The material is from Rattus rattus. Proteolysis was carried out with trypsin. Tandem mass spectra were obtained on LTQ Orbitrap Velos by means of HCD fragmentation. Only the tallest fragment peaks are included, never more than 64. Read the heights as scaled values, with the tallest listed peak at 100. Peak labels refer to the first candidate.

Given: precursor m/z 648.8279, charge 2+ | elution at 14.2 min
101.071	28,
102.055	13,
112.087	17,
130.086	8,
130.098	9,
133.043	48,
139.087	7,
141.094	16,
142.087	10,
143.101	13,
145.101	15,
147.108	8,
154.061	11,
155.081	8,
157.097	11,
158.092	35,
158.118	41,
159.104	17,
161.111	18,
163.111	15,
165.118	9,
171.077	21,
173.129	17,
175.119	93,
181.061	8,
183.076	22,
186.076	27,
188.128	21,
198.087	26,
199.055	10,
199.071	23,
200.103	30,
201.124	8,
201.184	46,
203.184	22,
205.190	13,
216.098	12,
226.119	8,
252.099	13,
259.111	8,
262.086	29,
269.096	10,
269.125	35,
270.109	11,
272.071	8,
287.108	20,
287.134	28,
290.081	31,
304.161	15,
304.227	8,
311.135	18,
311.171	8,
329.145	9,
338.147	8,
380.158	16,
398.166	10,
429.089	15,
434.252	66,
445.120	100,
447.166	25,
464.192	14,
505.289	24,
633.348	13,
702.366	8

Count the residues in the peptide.
It contains 8 residues.

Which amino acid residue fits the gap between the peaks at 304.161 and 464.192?
The gap equals 160.031 and corresponds to cysteine (C) with carbamidomethylation, which has a residue mass of 160.031.

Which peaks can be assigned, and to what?
  175.119 y1+
  434.252 b1+
  133.043 immonium C(cam)
  158.092 y1-NH3+
  287.134 y2-NH3+
  101.071 immonium Q
  447.166 y3-NH3+
  505.289 b2+
  112.087 immonium R-NH3
  304.161 y2+
  464.192 y3+
  102.055 immonium E
  633.348 b3+
  702.366 b4-H2O+

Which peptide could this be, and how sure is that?
(itraq8)-EAQSIC(cam)ER 0.99